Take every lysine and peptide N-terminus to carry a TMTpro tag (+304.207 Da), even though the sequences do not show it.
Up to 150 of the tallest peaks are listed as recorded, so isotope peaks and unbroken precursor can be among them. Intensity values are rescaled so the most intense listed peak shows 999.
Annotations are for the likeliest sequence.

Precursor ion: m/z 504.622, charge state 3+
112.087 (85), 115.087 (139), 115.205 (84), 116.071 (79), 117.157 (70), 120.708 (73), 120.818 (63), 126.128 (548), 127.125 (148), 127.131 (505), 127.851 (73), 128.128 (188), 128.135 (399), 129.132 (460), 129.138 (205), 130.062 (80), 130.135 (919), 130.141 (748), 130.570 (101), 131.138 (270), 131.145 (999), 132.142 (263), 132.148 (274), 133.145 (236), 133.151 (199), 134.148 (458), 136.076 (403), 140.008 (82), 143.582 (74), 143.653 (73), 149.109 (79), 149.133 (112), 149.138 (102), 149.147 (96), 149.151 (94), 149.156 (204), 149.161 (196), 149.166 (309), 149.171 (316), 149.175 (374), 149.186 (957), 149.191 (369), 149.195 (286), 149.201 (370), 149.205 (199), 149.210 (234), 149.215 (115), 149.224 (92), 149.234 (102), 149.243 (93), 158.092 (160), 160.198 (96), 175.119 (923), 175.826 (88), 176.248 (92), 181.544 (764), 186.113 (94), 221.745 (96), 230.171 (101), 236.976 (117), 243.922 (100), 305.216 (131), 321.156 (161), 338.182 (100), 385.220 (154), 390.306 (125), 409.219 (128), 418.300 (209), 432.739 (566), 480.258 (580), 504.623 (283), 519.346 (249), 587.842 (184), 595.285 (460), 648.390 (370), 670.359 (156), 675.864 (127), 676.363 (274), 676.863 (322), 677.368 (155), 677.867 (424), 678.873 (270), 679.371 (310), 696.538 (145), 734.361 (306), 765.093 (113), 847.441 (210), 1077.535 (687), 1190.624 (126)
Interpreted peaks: y1+ +R = 175.119; y2+ +Y = 338.182; y3+ +A = 409.219; y4+ +A = 480.258; y5+ +D = 595.285; y7++ +LR = 432.739; b1+ +L = 418.300; b2+ +T = 519.346; b3+ +E = 648.390; b8++ = 587.842; y1-NH3+ = 158.092; y2-NH3+ = 321.156; y6-NH3+ = 734.361; y7-NH3+ = 847.441; y9-NH3+ = 1077.535; a1+ = 390.306; precursor+++ = 504.623; int. LRD = 385.220; R-NH3 immonium = 112.087; Y immonium = 136.076; cleaved tag = 305.216; tag reporter = 126.128; tag reporter = 127.125; tag reporter = 127.131; tag reporter = 128.128; tag reporter = 128.135; tag reporter = 129.132; tag reporter = 129.138; tag reporter = 130.135; tag reporter = 130.141; tag reporter = 131.138; tag reporter = 131.145; tag reporter = 132.142; tag reporter = 132.148; tag reporter = 133.145; tag reporter = 133.151; tag reporter = 134.148
Proposed peptide: LTELRDAAYR
Certainty: high, 99%
Not ruled out: none found
Modifications: only the fixed ones
Order taken from the database: L4-R5

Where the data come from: Organism: Mus musculus. The protease here was trypsin. Data acquired on Orbitrap Fusion.